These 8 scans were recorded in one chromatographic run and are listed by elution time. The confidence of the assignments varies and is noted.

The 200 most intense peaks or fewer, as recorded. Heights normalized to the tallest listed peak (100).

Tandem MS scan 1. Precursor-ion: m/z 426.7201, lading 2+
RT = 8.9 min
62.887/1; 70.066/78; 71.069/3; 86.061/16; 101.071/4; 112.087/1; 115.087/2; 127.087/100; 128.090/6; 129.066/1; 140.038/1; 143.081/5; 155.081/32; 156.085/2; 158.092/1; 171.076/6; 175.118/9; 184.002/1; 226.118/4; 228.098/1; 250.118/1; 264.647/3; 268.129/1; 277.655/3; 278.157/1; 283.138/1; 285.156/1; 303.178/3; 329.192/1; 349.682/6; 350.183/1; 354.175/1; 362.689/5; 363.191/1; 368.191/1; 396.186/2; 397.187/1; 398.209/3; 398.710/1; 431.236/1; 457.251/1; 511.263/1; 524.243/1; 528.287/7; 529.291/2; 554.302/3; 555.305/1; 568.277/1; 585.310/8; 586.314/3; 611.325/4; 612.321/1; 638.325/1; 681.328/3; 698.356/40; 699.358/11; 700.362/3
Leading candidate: unidentified
Observed mass: 851.426 Da

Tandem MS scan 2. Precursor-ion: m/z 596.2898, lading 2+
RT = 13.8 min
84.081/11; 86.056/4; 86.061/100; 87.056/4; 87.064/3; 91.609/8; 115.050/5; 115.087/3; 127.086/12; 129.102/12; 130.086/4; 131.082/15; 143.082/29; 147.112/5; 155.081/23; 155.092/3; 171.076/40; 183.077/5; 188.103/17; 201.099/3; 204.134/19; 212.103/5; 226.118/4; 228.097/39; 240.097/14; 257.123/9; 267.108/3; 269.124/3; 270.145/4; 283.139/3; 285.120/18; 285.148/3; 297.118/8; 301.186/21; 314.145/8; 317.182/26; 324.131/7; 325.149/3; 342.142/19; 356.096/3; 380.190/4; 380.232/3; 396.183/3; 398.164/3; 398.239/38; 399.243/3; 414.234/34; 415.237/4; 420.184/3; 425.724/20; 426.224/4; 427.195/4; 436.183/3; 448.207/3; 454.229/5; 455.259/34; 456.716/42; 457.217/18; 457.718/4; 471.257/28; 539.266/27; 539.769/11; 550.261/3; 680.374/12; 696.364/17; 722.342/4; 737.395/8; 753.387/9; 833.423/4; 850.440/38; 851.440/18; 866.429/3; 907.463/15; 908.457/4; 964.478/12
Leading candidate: GGP[+15.9949]GGP[+15.9949]GPQGPPGK - 0.55; alternatively GGP[+15.9949]GGPGPQGPP[+15.9949]GK - 0.10; alternatively GGP[+15.9949]GGPGP[+15.9949]QGPPGK - 0.10
The fragments leave the site open.
Observed mass: 1190.565 Da
Fragment assignments (best match):
m/z 84.081: immonium K-NH3
m/z 87.056: a2+
m/z 115.050: b2+
m/z 129.102: y1-H2O+
m/z 130.086: y1-NH3+
m/z 147.112: y1+
m/z 204.134: y2+
m/z 228.097: b3+
m/z 257.123: a4+
m/z 267.108: b4-H2O+
m/z 283.139: int. GPQ
m/z 285.120: b4+
m/z 301.186: y3+
m/z 314.145: a5+
m/z 324.131: b5-H2O+
m/z 325.149: int. GP[+15.9949]GP
m/z 342.142: b5+
m/z 380.190: int. PQGP
m/z 380.232: y4-H2O+
m/z 398.164: int. P[+15.9949]GGP[+15.9949]G
m/z 398.239: y4+
m/z 399.243: y4+ 13C
m/z 425.724: y9++
m/z 426.224: y9++ 13C
m/z 454.229: y10++
m/z 455.259: y5+
m/z 539.266: y12++
m/z 539.769: y12++ 13C
m/z 550.261: int. P[+15.9949]GPQGP
m/z 680.374: y7+
m/z 737.395: y8+
m/z 833.423: y9-NH3+
m/z 850.440: y9+
m/z 851.440: y9+ 13C
m/z 907.463: y10+
m/z 964.478: y11+

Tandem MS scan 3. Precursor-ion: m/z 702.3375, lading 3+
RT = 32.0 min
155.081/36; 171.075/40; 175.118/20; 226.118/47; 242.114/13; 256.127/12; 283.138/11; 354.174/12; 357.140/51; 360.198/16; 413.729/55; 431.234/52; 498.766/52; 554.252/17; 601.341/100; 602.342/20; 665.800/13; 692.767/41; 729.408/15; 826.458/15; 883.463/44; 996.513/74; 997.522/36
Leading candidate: GSPGADGPAGAP[+15.9949]GTP[+15.9949]GPQGIAGQR - 0.20; alternatively GSP[+15.9949]GADGPAGAPGTP[+15.9949]GPQGIAGQR - 0.15
The fragments leave the site open.
Observed mass: 2103.991 Da
Fragment assignments (best match):
m/z 155.081: int. PG
m/z 171.075: int. P[+15.9949]G
m/z 175.118: y1+
m/z 226.118: int. PQ
m/z 242.114: b3+
m/z 283.138: int. GPQ
m/z 360.198: y3+
m/z 413.729: y8++
m/z 431.234: y4+
m/z 498.766: y10++
m/z 601.341: y6+
m/z 602.342: y6+ 13C
m/z 729.408: y7+
m/z 826.458: y8+
m/z 883.463: y9+
m/z 996.513: y10+
m/z 997.522: y10+ 13C

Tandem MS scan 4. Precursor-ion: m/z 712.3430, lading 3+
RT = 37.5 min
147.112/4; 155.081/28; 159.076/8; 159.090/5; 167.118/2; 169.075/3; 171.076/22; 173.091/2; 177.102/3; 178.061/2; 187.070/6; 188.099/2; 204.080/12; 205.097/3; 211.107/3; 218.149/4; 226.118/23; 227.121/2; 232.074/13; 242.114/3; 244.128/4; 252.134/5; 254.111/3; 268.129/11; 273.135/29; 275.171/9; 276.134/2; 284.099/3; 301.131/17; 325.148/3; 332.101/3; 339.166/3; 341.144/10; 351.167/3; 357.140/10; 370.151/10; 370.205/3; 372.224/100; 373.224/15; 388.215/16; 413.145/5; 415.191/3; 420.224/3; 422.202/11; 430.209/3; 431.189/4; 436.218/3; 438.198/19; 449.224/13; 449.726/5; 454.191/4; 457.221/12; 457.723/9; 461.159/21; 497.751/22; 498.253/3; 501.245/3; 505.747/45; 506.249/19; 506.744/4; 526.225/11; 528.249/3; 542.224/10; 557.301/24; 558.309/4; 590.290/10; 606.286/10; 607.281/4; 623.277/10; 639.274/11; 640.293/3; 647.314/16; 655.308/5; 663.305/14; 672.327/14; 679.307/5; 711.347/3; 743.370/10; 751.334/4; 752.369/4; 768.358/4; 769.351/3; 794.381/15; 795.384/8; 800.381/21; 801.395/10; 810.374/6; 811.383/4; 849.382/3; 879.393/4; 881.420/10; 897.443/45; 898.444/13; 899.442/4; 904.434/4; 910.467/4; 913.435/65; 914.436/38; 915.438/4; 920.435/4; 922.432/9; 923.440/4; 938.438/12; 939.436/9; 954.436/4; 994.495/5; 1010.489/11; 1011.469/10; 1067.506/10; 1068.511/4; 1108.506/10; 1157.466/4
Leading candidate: NREGAPGKSPEE[+57.0215]M[+15.9949]YIQQK - 0.20; alternatively NREGAPGKSPE[+57.0215]EM[+15.9949]YIQQK - 0.15
The fragments leave the site open.
Observed mass: 2134.007 Da
Fragment assignments (best match):
m/z 147.112: y1+
m/z 275.171: y2+
m/z 449.224: b9++
m/z 449.726: b9++ 13C
m/z 457.221: b4+
m/z 497.751: b10++
m/z 498.253: b10++ 13C
m/z 506.744: y7++
m/z 528.249: b5+
m/z 607.281: b6-H2O+
m/z 655.308: b12++
m/z 663.305: y10++
m/z 810.374: b14++
m/z 897.443: b9+
m/z 898.444: b9+ 13C
m/z 899.442: b9+ 13C2
m/z 922.432: b16-NH3++
m/z 994.495: b10+

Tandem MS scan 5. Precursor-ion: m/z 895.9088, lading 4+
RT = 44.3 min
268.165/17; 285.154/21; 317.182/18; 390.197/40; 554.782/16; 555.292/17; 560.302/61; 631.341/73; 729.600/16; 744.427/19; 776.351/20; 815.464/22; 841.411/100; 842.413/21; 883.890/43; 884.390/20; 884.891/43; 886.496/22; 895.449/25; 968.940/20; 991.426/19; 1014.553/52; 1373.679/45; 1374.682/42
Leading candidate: GSEGSPGHPGQP[+15.9949]GPP[+15.9949]GPP[+15.9949]GAP[+15.9949]GPC[+57.0215]C[+57.0215]GGVGAAAIAGIGGEK - 0.30
Observed mass: 3579.606 Da
Fragment assignments:
m/z 285.154: int. GVGA
m/z 390.197: y4+
m/z 560.302: y6+
m/z 631.341: y7+
m/z 744.427: y8+
m/z 815.464: y9+
m/z 883.890: b20++
m/z 884.390: b20++ 13C
m/z 886.496: y10+
m/z 968.940: b22++
m/z 991.426: b11+
m/z 1014.553: y12+

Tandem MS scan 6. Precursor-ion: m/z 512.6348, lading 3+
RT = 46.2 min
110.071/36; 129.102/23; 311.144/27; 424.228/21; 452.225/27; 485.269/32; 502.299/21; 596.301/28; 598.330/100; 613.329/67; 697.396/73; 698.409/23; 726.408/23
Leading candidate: K[+57.0215]GLEQLLVGGSHLK - 0.20; alternatively [+57.0215]-KGLEQLLVGGSHLK - 0.15
The fragments leave the site open.
Observed mass: 1534.883 Da
Fragment assignments (best match):
m/z 110.071: immonium H
m/z 129.102: y1-H2O+
m/z 485.269: b4+
m/z 596.301: b5-NH3+
m/z 598.330: y6+
m/z 613.329: b5+
m/z 697.396: y7+
m/z 726.408: b6+

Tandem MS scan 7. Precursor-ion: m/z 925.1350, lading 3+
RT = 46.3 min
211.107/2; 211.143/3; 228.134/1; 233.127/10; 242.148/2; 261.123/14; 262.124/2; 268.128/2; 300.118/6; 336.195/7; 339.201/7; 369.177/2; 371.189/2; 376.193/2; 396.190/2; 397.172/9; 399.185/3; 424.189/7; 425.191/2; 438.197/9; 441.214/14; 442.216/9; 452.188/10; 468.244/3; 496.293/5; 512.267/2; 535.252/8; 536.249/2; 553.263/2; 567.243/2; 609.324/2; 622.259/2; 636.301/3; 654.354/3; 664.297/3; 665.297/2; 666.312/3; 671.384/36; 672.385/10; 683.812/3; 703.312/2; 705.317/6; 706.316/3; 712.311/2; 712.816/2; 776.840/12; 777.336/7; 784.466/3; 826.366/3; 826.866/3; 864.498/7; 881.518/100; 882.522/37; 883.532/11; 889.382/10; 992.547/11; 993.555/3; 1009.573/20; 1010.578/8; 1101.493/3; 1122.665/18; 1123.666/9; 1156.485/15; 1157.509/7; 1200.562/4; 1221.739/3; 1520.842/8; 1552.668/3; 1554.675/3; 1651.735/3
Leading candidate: GEAGHP[+15.9949]GPP[+15.9949]GP[+15.9949]PGPP[+15.9949]GEVIQPLPIQASR - 0.20; alternatively GEAGHP[+15.9949]GP[+15.9949]PGPP[+15.9949]GPP[+15.9949]GEVIQPLPIQASR - 0.20
The fragments leave the site open.
Observed mass: 2772.383 Da
Fragment assignments (best match):
m/z 211.107: int. PP[+15.9949]
m/z 211.143: int. PL
m/z 242.148: int. IQ
m/z 268.128: int. P[+15.9949]GP
m/z 300.118: int. P[+15.9949]GE
m/z 336.195: y6++
m/z 339.201: int. IQP
m/z 397.172: int. PP[+15.9949]GE
m/z 399.185: int. P[+15.9949]GEV
m/z 438.197: int. P[+15.9949]GPP[+15.9949]G
m/z 452.188: b5+
m/z 496.293: y9-H2O++
m/z 535.252: int. PP[+15.9949]GP[+15.9949]PG
m/z 609.324: int. PP[+15.9949]GEVI
m/z 622.259: b7+
m/z 654.354: y6-NH3+
m/z 671.384: y6+
m/z 672.385: y6+ 13C
m/z 683.812: b15++
m/z 703.312: b16-H2O++
m/z 712.311: b16++
m/z 712.816: b16++ 13C
m/z 776.840: b17++
m/z 777.336: b17++ 13C
m/z 784.466: y7+
m/z 826.366: b18++
m/z 826.866: b18++ 13C
m/z 864.498: y8-NH3+
m/z 881.518: y8+
m/z 882.522: y8+ 13C
m/z 883.532: y8+ 13C2
m/z 889.382: b10+
m/z 992.547: y9-NH3+
m/z 993.555: y9-NH3+ 13C
m/z 1009.573: y9+
m/z 1010.578: y9+ 13C
m/z 1122.665: y10+
m/z 1123.666: y10+ 13C
m/z 1221.739: y11+
m/z 1520.842: y14+
m/z 1552.668: b17+
m/z 1651.735: b18+

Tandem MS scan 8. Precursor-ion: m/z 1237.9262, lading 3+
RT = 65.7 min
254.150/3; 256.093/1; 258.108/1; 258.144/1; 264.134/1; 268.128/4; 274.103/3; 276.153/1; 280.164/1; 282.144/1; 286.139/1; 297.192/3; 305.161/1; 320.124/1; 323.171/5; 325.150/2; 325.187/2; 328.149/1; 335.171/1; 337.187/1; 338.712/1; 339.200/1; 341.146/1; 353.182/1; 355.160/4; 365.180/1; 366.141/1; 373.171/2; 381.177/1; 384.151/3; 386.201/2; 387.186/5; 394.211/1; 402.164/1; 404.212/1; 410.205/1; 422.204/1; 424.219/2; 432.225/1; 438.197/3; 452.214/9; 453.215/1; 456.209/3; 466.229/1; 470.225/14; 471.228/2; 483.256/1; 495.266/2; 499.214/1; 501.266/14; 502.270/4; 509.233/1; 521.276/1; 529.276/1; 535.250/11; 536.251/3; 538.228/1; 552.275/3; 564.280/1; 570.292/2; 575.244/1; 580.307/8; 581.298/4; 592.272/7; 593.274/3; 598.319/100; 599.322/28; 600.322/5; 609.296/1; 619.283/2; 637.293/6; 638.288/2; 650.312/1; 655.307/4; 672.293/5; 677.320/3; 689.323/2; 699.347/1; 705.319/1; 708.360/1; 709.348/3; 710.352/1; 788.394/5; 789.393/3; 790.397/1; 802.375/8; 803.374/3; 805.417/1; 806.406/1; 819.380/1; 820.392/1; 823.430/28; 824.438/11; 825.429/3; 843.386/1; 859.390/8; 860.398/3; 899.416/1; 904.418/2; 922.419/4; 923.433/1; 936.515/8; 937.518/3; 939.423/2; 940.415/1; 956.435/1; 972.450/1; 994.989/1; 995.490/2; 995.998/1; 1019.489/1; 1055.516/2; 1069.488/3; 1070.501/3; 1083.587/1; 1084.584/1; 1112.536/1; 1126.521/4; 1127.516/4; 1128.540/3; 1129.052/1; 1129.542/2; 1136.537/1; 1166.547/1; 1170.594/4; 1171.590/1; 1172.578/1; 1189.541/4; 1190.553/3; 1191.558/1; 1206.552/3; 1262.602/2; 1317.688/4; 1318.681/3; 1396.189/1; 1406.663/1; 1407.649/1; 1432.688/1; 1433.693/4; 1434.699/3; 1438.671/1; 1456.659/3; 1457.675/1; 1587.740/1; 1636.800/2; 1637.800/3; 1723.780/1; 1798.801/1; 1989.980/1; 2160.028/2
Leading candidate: TGDAGPVGPP[+15.9949]GPP[+15.9949]GP[+15.9949]PGP[+15.9949]PGPPSAGFDFSFLPQPPQEK - 0.10; alternatively TGDAGPVGP[+15.9949]PGPP[+15.9949]GPP[+15.9949]GP[+15.9949]PGPPSAGFDFSFLPQPPQEK - 0.10; alternatively TGDAGPVGP[+15.9949]PGPP[+15.9949]GP[+15.9949]PGPP[+15.9949]GPPSAGFDFSFLPQPPQEK - 0.10
The fragments leave the site open.
Observed mass: 3710.757 Da
Fragment assignments (best match):
m/z 254.150: int. GPV
m/z 256.093: b3-H2O+
m/z 258.108: int. QE
m/z 258.144: y2-H2O+
m/z 264.134: int. PPS-H2O
m/z 268.128: int. GPP[+15.9949]
m/z 274.103: b3+
m/z 276.153: y2+
m/z 282.144: int. PPS
m/z 320.124: int. GFD
m/z 323.171: int. PQP
m/z 325.150: int. GPP[+15.9949]G
m/z 325.187: int. AGPV
m/z 339.200: int. LPQ
m/z 341.146: int. DAGP
m/z 353.182: int. PPSA
m/z 355.160: int. PQE
m/z 365.180: int. PP[+15.9949]GP
m/z 381.177: int. P[+15.9949]GPP[+15.9949]
m/z 384.151: b5-H2O+
m/z 386.201: y3-H2O+
m/z 387.186: y3-NH3+
m/z 402.164: b5+
m/z 404.212: y3+
m/z 410.205: int. PPSAG
m/z 422.204: int. PGP[+15.9949]PG
m/z 438.197: int. P[+15.9949]GPP[+15.9949]G
m/z 452.214: int. PPQE
m/z 453.215: int. PPQE 13C
m/z 483.256: y4-H2O+
m/z 499.214: b6+
m/z 501.266: y4+
m/z 502.270: y4+ 13C
m/z 535.250: int. PP[+15.9949]GPP[+15.9949]G
m/z 536.251: int. PP[+15.9949]GPP[+15.9949]G 13C
m/z 575.244: int. PSAGFD
m/z 580.307: y5-H2O+
m/z 581.298: y5-NH3+
m/z 598.319: y5+
m/z 599.322: y5+ 13C
m/z 600.322: y5+ 13C2
m/z 637.293: b8-H2O+
m/z 655.307: b8+
m/z 677.320: int. PQPPQE
m/z 708.360: y6-H2O+
m/z 709.348: y6-NH3+
m/z 710.352: y6-NH3+ 13C
m/z 805.417: y7-H2O+
m/z 806.406: y7-NH3+
m/z 823.430: y7+
m/z 824.438: y7+ 13C
m/z 904.418: b11-H2O+
m/z 922.419: b11+
m/z 936.515: y8+
m/z 937.518: y8+ 13C
m/z 994.989: y18++
m/z 995.490: y18++ 13C
m/z 995.998: y18++ 13C2
m/z 1019.489: b12+
m/z 1083.587: y9+
m/z 1084.584: y9+ 13C
m/z 1128.540: y21++
m/z 1170.594: y10+
m/z 1171.590: y10+ 13C
m/z 1189.541: b14+
m/z 1190.553: b14+ 13C
m/z 1191.558: b14+ 13C2
m/z 1317.688: y11+
m/z 1318.681: y11+ 13C
m/z 1432.688: y12+
m/z 1438.671: b17-H2O+
m/z 1456.659: b17+
m/z 1457.675: b17+ 13C
m/z 1636.800: y14+
m/z 1637.800: y14+ 13C
m/z 1723.780: b20+

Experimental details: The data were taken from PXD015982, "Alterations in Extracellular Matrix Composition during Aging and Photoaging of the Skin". The biological material was derived from Homo sapiens. The study examines how intrinsic aging and photoaging change the proteomic composition of the human dermal extracellular matrix. Skin from six donors in two groups (likely young and aged) was sampled at the hip, the inner arm (sun-protected) and the forearm (sun-exposed). Each sample was split into sequential cellular, soluble ECM and insoluble ECM fractions, which were analysed separately. Proteins were subjected to digestion with trypsin. The instrument was LTQ Orbitrap Velos.